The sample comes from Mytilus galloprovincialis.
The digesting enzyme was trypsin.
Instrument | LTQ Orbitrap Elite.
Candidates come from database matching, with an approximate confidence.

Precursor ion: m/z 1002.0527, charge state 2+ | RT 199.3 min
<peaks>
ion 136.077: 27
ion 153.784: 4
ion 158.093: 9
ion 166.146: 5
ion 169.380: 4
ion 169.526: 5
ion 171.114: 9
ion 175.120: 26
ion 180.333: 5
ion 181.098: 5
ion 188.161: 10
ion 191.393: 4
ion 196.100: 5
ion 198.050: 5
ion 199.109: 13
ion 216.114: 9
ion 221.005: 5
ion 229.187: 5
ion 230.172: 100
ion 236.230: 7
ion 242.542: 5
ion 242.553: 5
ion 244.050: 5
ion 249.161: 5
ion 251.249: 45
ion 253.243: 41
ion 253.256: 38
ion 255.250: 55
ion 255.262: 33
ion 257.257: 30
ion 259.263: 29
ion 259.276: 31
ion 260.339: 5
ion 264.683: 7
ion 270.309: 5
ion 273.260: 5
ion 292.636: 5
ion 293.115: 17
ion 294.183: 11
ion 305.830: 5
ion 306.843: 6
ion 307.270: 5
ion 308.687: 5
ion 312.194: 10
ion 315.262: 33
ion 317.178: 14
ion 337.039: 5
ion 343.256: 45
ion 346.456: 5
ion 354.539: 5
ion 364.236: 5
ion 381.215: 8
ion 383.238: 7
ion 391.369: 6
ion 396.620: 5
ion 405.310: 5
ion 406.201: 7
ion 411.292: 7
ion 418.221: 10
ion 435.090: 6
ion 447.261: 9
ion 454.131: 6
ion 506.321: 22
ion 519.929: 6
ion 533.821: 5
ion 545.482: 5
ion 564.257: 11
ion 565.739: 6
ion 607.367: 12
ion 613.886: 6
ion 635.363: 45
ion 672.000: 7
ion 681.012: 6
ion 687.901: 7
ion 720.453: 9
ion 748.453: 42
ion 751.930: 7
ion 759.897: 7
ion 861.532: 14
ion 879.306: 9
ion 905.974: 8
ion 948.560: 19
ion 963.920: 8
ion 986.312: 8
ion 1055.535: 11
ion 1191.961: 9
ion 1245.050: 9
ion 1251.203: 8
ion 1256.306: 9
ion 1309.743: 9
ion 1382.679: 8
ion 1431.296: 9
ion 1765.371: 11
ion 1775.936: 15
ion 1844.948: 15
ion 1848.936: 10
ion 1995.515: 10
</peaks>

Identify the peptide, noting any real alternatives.
(+229.16)-LYELLSPTLYYGWR (confidence 0.99)

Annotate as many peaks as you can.
ion	m/z
whole tag	230.172
b1	343.256
b3	635.363
b4	748.453
a1	315.262
immonium Y	136.077
y1	175.120
b2	506.321
b6	948.560
b5	861.532
a3	607.367
y8	1055.535
int. PTL-H2O	294.183
y4-NH3	564.257
y3	418.221
int. PTL	312.194
y1-NH3	158.093
a4	720.453
int. YEL	406.201

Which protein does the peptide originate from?
Uncharacterized protein (MGAL_10B021952, A0A8B6G8U4), residues 14 to 27.

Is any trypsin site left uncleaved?
No.